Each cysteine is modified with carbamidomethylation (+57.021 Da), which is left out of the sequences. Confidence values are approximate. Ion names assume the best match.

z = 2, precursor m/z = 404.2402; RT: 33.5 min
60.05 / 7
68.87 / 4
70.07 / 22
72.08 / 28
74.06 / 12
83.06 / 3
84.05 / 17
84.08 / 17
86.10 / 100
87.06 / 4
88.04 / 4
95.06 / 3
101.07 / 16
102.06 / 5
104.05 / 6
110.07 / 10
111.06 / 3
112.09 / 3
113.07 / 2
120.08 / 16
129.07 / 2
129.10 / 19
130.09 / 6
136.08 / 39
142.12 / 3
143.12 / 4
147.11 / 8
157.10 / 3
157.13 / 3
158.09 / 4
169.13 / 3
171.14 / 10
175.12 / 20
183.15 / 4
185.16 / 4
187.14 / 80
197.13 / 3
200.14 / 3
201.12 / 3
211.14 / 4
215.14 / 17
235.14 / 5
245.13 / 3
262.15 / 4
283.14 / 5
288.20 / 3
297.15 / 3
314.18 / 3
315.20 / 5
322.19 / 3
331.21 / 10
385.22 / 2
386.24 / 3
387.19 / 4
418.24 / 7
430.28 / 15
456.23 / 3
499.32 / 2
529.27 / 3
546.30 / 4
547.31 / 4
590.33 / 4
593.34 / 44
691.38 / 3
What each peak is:
m/z 72.08: V immonium
m/z 74.06: a1
m/z 86.10: L/I immonium
m/z 112.09: R-NH3 immonium
m/z 129.10: int. VG-CO
m/z 136.08: Y immonium
m/z 157.10: int. VG
m/z 158.09: y1-NH3
m/z 175.12: y1
m/z 187.14: a2
m/z 197.13: b2-H2O
m/z 215.14: b2
m/z 314.18: y3-NH3
m/z 331.21: y3
m/z 430.28: y4
m/z 593.34: y5
Leading candidate: TLYVGVR - 95%
Elemental formula: C37H62N10O10; Monoisotopic mass: 806.4650 Da; Precursor error: +1.0 ppm; Intensity explained: 60%; Cleavages seen: 4 of 6; Measured neutral mass: 806.466 Da

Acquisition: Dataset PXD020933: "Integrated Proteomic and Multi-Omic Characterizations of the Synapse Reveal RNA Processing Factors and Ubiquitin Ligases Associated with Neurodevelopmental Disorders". Species in the dataset: Homo sapiens and Mus musculus. Conditions of this sample: strain: hiPSC-derived induced neurons; material: induced neurons; time: 3 weeks; extract: postsynaptic density fraction. The protease used was trypsin. Mass spectrometer Q Exactive, fragmentation HCD.